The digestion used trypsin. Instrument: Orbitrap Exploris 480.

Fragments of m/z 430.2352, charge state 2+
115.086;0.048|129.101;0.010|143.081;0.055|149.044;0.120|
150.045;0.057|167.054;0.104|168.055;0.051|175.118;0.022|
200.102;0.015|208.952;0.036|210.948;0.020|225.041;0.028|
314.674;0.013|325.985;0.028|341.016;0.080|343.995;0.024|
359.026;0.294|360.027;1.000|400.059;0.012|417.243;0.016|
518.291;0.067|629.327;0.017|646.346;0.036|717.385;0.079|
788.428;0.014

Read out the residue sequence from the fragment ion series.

Precursor record: m/z 430.2352 | charge 2+ | neutral mass 858.456 Da.

Stepping through the y ions from the C-terminus, beginning from water plus a proton (19.018):
y1 175.118: +156.100 = R
y3 417.243: +242.125 = perhaps E + L/I, or K + N (order unknown)
y4 518.291: +101.048 = T
y5 646.346: +128.055 = Q
y6 717.385: +71.039 = A
y7 788.428: +71.043 = A
Step from the last y ion to MH+: 71.04 = A

Result: AAAQT[242.125]R, incomplete where a mass is shown.

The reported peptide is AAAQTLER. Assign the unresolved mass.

The gap of 242.125 is LE, calculated 242.127.
The whole peptide comes to 858.456 Da, against 858.456 measured.

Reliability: firm, 99%
Ions assigned:
- 175.118: y(1)
- 417.243: y(3)
- 518.291: y(4)
- 646.346: y(5)
- 717.385: y(6)
- 788.428: y(7)
- 143.081: b(2)
- 629.327: y(5)-NH3
- 314.674: y(5)-H2O^2
- 115.086: a(2)